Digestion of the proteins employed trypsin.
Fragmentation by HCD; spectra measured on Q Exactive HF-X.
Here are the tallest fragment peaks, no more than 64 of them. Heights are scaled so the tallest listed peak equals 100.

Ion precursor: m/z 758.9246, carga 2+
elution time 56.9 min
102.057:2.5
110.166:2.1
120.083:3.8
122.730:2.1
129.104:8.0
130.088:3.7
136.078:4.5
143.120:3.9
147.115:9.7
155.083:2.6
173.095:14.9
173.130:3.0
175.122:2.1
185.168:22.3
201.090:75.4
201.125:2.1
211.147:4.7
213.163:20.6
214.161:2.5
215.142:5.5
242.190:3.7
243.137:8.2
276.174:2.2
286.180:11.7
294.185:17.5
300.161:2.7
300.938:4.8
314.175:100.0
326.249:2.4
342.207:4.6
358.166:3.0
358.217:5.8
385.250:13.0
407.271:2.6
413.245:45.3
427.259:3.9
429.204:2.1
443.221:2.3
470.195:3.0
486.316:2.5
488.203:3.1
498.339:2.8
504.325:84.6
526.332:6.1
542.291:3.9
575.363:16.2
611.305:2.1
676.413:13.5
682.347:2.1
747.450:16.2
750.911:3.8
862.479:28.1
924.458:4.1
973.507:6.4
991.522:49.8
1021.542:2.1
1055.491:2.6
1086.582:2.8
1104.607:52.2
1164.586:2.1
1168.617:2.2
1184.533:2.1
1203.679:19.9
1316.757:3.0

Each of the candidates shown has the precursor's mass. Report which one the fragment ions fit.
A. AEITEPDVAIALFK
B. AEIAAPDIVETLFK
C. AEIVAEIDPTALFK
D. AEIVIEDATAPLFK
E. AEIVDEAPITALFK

Pick D, AEIVIEDATAPLFK. b and y ions matched to peaks: 7 for A, 7 for B, 10 for C, 16 for D and 9 for E.

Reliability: 99%
Annotated peaks:
ion	m/z
immonium E	102.057
immonium F	120.083
y1-H2O	129.104
y1-NH3	130.088
y1	147.115
a2	173.095
IV-CO internal	185.168
b2	201.090
PL internal	211.147
IV internal	213.163
EI-CO internal	215.142
EI internal	243.137
y2-H2O	276.174
a3	286.180
y2	294.185
b3	314.175
IVI internal	326.249
EIV internal	342.207
IED internal	358.166
PLF internal	358.217
a4	385.250
y3	407.271
b4	413.245
IEDA internal	429.204
y4-H2O	486.316
a5	498.339
y4	504.325
b5	526.332
y5	575.363
y6	676.413
y7	747.450
y8	862.479
y9-H2O	973.507
y9	991.522
y10	1104.607
y11	1203.679
y12	1316.757